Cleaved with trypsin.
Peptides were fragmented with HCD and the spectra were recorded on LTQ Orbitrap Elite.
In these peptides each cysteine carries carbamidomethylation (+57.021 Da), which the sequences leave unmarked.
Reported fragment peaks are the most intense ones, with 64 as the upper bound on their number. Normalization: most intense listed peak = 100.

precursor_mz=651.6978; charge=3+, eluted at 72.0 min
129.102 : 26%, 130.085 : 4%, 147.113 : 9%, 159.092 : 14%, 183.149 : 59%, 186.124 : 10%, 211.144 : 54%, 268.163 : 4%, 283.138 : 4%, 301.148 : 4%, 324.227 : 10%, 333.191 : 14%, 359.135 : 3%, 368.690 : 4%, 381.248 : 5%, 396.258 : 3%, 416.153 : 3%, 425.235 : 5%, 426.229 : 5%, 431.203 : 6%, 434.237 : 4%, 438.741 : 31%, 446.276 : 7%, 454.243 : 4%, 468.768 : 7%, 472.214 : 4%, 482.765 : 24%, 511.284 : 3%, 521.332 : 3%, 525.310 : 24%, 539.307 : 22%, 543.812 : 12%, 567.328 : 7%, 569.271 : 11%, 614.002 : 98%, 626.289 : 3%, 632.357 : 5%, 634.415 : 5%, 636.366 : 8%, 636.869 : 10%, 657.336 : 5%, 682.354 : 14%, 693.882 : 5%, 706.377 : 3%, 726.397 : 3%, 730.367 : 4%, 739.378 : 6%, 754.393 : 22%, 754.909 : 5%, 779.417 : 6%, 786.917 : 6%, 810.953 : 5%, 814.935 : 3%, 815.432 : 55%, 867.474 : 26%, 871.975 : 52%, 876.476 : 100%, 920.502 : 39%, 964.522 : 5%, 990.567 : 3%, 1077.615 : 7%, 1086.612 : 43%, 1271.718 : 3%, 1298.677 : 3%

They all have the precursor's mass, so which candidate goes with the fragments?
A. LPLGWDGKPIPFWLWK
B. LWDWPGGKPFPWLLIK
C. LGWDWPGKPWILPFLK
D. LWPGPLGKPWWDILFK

LPLGWDGKPIPFWLWK, listed as A. Matched b and y ions per candidate: 29 for A, 2 for B, 3 for C and 3 for D.

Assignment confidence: 0.99
Peak assignments: 147.113 (y1+), 333.191 (y2+), 446.276 (y3+), 632.357 (y4+), 779.417 (y5+), 876.476 (y6+), 438.741 (y6++), 1086.612 (y8+), 543.812 (y8++), 1271.718 (y10+), 636.366 (y10++), 693.882 (y11++), 786.917 (y12++), 815.432 (y13++), 871.975 (y14++), 920.502 (y15++), 614.002 (y15+++), 211.144 (b2+), 324.227 (b3+), 381.248 (b4+), 567.328 (b5+), 682.354 (b6+), 739.378 (b7+), 867.474 (b8+), 434.237 (b8++), 964.522 (b9+), 482.765 (b9++), 1077.615 (b10+), 539.307 (b10++), 810.953 (b14++), 129.102 (y1-H2O+), 130.085 (y1-NH3+), 425.235 (b8-H2O++), 183.149 (a2+), 186.124 (int(GK)), 268.163 (int(PLG)), 301.148 (int(DGK)), 359.135 (int(GWD)), 396.258 (int(GKPI)), 416.153 (int(GWDG)), 454.243 (int(PLGW)), 569.271 (int(PLGWD)), 626.289 (int(PLGWDG)), 730.367 (int(PFWLW)), 159.092 (imm W), 636.869 (y10++ isotope)